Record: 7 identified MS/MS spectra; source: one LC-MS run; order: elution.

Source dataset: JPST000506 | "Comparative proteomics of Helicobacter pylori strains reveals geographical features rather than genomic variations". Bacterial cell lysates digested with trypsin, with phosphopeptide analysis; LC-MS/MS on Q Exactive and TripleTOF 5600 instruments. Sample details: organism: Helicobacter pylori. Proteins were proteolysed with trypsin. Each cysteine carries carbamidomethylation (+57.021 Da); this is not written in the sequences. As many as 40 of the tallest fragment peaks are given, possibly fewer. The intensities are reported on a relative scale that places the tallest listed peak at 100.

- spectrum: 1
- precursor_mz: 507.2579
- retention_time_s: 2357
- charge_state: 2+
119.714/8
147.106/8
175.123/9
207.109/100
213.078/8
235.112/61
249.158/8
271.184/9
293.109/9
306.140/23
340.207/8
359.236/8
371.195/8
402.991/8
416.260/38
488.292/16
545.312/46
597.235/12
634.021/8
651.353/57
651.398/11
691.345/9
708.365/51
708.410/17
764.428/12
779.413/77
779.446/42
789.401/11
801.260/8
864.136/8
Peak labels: y3+ +ALR 359.236, y4+ +G 416.260, y5+ +E 545.312, y6+ +Y 708.365, y7+ +A 779.413, b2+ +SF 235.112, b3+ +A 306.140, y6-NH3+ 691.345, a2+ 207.109
Possible sequences:
1. SFAYEGALR, confident, 99%
Modified residues: none

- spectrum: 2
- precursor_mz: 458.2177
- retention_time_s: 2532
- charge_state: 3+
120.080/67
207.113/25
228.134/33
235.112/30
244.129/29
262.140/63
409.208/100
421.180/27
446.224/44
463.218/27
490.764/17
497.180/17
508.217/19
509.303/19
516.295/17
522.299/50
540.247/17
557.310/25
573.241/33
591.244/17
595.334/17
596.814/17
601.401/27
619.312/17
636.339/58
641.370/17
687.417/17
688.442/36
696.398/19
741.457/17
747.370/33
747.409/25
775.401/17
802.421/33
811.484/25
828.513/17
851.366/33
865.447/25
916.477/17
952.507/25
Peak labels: y2+ +DK 262.140, y3+ +F 409.208, y4+ +L 522.299, y5+ +N 636.339, y7+ +TQ 865.447, b2+ +FS 235.112, b4+ +DA 421.180, b5+ +S 508.217, b8+ +TQN 851.366, y2-H2O+ 244.129, y5-NH3+ 619.312, y6-NH3+ 747.370, b6-H2O+ 591.244, a2+ 207.113, internal NL 228.134, Imm-F 120.080
Possible sequences:
1. FSDASTQNLFDK, confident, 99%
Modified residues: none

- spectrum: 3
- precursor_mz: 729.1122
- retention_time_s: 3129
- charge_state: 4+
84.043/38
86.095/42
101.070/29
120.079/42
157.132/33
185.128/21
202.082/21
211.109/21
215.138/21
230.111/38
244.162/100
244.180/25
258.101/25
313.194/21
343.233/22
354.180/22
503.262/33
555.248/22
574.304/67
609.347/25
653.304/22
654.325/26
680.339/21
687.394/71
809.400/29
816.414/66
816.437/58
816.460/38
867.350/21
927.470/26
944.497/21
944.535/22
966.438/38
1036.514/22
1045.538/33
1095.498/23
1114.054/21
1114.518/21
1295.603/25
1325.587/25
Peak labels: y2+ +PK 244.162, y3+ +V 343.233, y4+ +C 503.262, y5+ +A 574.304, y6+ +I 687.394, y7+ +E 816.437, y8+ +Q 944.497, y9+ +T 1045.538, y11++ +DF 654.325, y17+++ 653.304, b2+ +AI 185.128, y8-NH3+ 927.470, b6-H2O+ 609.347, a2+ 157.132, internal NS 202.082, Imm-L/I 86.095, Imm-Q 101.070, Imm-F 120.079
Possible sequences:
1. AIQNSIEVTNHVENGDFTQEIACVPK, probable, 90%
Modified residues: only the fixed ones

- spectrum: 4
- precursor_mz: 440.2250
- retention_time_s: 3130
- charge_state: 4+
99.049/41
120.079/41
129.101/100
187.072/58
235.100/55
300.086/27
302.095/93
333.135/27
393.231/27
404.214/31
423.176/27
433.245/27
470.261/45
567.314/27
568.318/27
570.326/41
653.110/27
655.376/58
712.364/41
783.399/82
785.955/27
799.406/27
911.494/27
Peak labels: y6+ 712.364, y7+ +A 783.399, y8+ +K 911.494, b2+ +DA 187.072, b3+ +D 302.095, y1-H2O+ 129.101, Imm-F 120.079
Possible sequences:
1. DADFGIDLKAIEHGEK, probable, 90%
Modified residues: none

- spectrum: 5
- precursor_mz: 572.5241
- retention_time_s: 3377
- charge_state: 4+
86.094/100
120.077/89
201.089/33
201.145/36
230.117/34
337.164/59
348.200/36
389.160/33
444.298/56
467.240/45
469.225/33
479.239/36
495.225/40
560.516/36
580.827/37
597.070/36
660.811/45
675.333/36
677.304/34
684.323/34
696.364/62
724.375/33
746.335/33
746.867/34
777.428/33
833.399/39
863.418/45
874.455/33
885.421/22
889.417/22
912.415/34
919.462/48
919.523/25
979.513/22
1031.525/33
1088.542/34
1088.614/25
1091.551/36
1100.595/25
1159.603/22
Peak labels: y6+ 724.375, y9+ +HGL 1031.525, y10+ +G 1088.542, y11+ +A 1159.603, b2+ +EA 201.089, b4+ +FF 495.225, b17-NH3++ 912.415, Imm-L/I 86.094
Possible sequences:
1. EAFFMGITACAGHGLNYSNVK, probable, 90%
Modified residues: only the fixed ones

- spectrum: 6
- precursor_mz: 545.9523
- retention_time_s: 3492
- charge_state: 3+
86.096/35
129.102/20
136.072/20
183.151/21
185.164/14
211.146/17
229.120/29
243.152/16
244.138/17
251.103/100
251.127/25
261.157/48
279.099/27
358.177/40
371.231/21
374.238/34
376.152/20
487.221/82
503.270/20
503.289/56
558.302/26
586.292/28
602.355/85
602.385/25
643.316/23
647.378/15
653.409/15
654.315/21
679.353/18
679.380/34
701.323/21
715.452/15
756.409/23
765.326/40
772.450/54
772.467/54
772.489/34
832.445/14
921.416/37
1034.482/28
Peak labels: y2+ +NK 261.157, y3+ +L 374.238, y4+ +E 503.289, y5+ +V 602.355, y6+ +I 715.452, y7+ +G 772.450, y12++ 679.380, b2+ +DY 279.099, b3+ +P 376.152, b6+ +LM[+15.9949]E 765.326, b8+ +VG 921.416, b9+ +I 1034.482, y1-H2O+ 129.102, y12-CH4SO++ 647.378, b6-CH4SO+ 701.323, a2+ 251.103, internal PL-CO 183.151, internal PL 211.146, internal EV 229.120, internal PLM[+15.9949]E 487.221, internal PLM[+15.9949]EV 586.292, internal PLM[+15.9949]EVG 643.316, Imm-L/I 86.096
Possible sequences:
1. DYPLM[+15.9949]EVGIVELNK, confident, 99%
Modified residues: oxidation on M5

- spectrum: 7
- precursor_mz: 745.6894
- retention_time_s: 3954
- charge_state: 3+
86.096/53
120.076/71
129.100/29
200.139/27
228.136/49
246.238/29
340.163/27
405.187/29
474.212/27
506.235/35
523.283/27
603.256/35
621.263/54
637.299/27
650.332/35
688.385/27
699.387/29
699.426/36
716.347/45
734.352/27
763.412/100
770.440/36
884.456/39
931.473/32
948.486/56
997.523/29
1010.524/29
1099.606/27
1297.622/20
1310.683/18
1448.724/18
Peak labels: y5+ 650.332, y6+ +I 763.412, y8+ +NA 948.486, y11+ +DSF 1297.622, b5+ 506.235, b6+ +D 621.263, b7+ +I 734.352, y8-NH3+ 931.473, b6-H2O+ 603.256, b7-H2O+ 716.347, internal GTVM[+15.9949] 405.187, Imm-L/I 86.096
Possible sequences:
1. TGTVM[+15.9949]DIFGDSFNAINEM[+15.9949]IK, probable, 90%
Modified residues: oxidation on M5 and oxidation on M18